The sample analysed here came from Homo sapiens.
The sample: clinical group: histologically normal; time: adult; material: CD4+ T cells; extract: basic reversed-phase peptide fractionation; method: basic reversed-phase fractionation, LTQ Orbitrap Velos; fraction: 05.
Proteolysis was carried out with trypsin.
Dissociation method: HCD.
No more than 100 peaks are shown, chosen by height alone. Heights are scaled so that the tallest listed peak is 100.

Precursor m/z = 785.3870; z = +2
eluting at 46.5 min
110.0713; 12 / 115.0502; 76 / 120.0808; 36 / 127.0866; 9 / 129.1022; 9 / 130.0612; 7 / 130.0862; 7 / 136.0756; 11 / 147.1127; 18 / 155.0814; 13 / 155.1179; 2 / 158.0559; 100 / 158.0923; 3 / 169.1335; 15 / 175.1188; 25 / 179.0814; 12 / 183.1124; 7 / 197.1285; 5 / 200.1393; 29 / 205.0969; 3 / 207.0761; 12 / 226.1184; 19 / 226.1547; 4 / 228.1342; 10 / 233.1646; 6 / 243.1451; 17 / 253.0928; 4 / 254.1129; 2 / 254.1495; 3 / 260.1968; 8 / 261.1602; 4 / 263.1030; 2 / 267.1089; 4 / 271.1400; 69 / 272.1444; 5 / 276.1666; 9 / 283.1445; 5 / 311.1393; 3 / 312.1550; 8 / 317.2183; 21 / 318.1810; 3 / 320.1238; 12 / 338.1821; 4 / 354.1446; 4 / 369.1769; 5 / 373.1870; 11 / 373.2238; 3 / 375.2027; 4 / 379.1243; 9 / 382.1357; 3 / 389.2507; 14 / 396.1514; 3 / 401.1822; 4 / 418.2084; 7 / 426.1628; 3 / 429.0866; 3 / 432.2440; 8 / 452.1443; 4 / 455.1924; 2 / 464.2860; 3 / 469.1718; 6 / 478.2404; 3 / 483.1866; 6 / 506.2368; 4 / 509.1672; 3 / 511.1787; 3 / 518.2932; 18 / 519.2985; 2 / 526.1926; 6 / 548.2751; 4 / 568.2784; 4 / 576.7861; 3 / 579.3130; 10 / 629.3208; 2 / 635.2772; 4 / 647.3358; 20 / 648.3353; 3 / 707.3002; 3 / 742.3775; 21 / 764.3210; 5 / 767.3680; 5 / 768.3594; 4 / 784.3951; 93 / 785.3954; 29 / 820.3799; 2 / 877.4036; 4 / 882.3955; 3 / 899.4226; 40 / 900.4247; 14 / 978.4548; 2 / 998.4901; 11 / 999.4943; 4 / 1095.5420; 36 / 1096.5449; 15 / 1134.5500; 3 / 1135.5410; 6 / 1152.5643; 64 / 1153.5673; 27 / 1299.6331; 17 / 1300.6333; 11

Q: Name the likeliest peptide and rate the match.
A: [Carbamyl]-NLFGPVDHEELTR [99%]

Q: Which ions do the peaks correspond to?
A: 110.0713: immonium H | 120.0808: immonium F | 127.0866: GP-CO internal | 130.0612: a1 | 155.0814: GP internal | 158.0559: b1 | 158.0923: y1-NH3 | 169.1335: PV-CO internal | 175.1188: y1 | 197.1285: PV internal | 205.0969: FG internal | 233.1646: LF-CO internal | 243.1451: a2 | 253.0928: DH internal | 254.1129: b2-NH3 | 254.1495: GPV internal | 261.1602: LF internal | 267.1089: HE internal | 271.1400: b2 | 272.1444: b2 isotope | 276.1666: y2 | 312.1550: PVD internal | 318.1810: LFG internal | 369.1769: GPVD internal | 382.1357: DHE internal | 389.2507: y3 | 396.1514: HEE internal | 401.1822: b3-NH3 | 418.2084: b3 | 511.1787: DHEE internal | 518.2932: y4 | 519.2985: y4 isotope | 548.2751: y9^2 | 568.2784: y10-NH3^2 | 576.7861: y10^2 | 629.3208: y5-H2O | 647.3358: y5 | 648.3353: y5 isotope | 707.3002: PVDHEE internal | 767.3680: y6-NH3 | 882.3955: y7-NH3 | 899.4226: y7 | 900.4247: y7 isotope | 998.4901: y8 | 999.4943: y8 isotope | 1095.5420: y9 | 1096.5449: y9 isotope | 1134.5500: y10-H2O | 1135.5410: y10-NH3 | 1152.5643: y10 | 1153.5673: y10 isotope | 1299.6331: y11 | 1300.6333: y11 isotope

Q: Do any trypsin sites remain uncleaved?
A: Missed sites: 0.